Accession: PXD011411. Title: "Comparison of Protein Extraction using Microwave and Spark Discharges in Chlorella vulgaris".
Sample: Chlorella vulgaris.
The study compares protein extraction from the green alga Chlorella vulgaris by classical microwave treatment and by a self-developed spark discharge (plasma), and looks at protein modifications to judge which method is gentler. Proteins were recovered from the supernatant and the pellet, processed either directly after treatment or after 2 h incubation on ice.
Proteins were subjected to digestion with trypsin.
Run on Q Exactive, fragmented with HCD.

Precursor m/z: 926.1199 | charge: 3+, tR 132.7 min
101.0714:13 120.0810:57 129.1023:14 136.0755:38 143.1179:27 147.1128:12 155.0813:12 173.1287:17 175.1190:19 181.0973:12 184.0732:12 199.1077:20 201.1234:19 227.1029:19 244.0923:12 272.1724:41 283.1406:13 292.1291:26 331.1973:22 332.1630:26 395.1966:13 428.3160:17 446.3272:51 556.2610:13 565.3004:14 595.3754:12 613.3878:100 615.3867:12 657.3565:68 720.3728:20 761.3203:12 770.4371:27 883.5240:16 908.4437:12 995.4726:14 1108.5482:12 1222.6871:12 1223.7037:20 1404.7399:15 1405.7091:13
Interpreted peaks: none made
Best match: none found
Precursor neutral mass: 2775.338 Da